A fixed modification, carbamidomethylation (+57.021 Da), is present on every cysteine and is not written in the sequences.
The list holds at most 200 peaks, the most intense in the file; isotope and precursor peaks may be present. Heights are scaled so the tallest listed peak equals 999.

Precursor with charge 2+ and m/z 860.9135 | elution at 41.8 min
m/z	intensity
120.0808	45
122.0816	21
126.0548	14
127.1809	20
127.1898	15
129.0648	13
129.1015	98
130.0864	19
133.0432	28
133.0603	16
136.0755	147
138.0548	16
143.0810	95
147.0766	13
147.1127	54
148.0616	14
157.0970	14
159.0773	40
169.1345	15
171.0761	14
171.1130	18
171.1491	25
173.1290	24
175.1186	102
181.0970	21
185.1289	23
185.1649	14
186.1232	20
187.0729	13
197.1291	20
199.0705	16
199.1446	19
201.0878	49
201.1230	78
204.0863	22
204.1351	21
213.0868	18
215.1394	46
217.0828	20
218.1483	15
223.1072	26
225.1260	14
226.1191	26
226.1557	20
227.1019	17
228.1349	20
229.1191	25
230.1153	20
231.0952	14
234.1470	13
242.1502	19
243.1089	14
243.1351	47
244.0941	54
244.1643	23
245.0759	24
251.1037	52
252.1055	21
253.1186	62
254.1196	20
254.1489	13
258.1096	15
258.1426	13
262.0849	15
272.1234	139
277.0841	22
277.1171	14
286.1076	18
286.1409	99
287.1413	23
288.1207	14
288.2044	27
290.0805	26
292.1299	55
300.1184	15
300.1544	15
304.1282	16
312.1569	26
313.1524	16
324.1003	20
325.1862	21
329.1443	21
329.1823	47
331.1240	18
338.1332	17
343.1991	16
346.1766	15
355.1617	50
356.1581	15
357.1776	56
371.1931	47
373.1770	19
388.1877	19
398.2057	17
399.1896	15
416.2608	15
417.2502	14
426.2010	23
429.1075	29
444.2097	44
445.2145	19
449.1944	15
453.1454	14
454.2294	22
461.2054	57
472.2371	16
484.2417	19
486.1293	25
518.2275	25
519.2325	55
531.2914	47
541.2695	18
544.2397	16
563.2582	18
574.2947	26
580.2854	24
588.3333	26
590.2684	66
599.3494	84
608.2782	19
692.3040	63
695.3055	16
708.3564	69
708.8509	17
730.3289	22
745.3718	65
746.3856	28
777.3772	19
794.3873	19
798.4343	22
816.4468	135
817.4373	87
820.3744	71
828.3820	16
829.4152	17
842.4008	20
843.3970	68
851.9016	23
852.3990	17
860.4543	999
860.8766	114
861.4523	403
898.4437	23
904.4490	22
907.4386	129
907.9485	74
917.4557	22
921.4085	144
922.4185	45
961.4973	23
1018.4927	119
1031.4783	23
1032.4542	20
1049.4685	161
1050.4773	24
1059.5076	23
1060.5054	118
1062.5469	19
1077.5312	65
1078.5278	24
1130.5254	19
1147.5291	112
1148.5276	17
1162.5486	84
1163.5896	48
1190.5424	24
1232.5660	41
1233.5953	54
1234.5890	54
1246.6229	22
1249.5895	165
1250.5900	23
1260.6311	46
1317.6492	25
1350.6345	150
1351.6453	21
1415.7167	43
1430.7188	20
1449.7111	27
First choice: AAEVTSLQTQCDELR - firm
Modifications: only the fixed ones | Molecular formula: C69H117N21O28S | Calculated mass: 1719.8098 Da | Mass error: +1.6 ppm | Bonds covered: 12 of 14 | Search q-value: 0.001 | Observed mass: 1719.812 Da | Order not shown by the fragments: C11-D12
Assigned peaks: 133.04: imm. C(cam), 143.08: b2, 175.12: y1, 272.12: b3, 288.20: y2, 300.15: internal-AEV, 329.18: internal-SLQ, 343.20: a4, 371.19: b4, 417.25: y3, 454.23: b5-H2O, 461.21: y7^2+, 472.24: b5, 541.27: b6-H2O, 692.30: y5, 820.37: y6, 851.90: precursor-H2O^2+, 852.40: precursor-H2O^2+ iso1, 921.41: y7, 922.42: y7 iso1, 1031.48: y8-H2O, 1032.45: y8-NH3, 1049.47: y8, 1050.48: y8 iso1, 1162.55: y9, 1232.57: y10-NH3, 1249.59: y10, 1250.59: y10 iso1, 1350.63: y11, 1351.65: y11 iso1, 1449.71: y12

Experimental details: Peptides were produced with trypsin as the protease. Fragmentation was carried out by HCD.